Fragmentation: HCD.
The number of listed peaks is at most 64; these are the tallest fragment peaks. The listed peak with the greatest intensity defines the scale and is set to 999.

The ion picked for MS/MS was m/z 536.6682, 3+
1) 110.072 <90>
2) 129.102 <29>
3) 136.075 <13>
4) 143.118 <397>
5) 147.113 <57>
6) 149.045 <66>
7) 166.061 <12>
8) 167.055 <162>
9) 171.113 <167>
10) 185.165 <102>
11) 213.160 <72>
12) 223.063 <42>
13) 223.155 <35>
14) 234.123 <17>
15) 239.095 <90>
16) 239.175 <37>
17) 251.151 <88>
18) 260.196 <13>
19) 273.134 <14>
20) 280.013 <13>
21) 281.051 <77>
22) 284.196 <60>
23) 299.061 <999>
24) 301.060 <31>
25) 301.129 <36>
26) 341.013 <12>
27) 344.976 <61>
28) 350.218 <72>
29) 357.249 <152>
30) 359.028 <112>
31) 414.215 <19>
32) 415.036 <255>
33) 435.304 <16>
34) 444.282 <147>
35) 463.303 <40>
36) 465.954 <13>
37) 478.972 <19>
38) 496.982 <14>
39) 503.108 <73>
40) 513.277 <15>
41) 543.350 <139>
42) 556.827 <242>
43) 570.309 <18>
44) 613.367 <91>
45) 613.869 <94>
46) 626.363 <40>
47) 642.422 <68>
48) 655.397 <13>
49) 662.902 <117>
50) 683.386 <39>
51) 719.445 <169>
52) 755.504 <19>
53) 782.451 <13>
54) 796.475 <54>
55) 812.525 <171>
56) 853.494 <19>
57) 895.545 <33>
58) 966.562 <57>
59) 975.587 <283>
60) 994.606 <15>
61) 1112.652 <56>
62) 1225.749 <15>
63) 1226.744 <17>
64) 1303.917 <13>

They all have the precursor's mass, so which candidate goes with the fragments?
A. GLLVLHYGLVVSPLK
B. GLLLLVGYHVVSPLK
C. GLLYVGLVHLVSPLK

Best fit: A
Matched b and y ions by option: 18 for A, 11 for B and 9 for C.

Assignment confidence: 99%
Explained peaks: 143.118 a2+, 975.587 y9+, 556.827 y10++, 812.525 y8+, 719.445 y13++, 171.113 b2+, 357.249 y3+, 444.282 y4+, 543.350 y5+, 662.902 y12++, 185.165 internal LV-CO, 613.869 y11++ 13C, 613.367 y11++, 110.072 imm H, 251.151 internal LH, 350.218 internal VLH, 213.160 internal LV, 642.422 y6+, 284.196 b3+, 147.113 y1+, 1112.652 y10+, 796.475 b7+, 463.303 internal LVLH, 301.129 internal HY, 223.155 internal LH-CO, 129.102 y1-H2O+, 853.494 b8+, 755.504 y7+, 414.215 internal LHY, 273.134 internal HY-CO, 136.075 imm Y, 260.196 y2+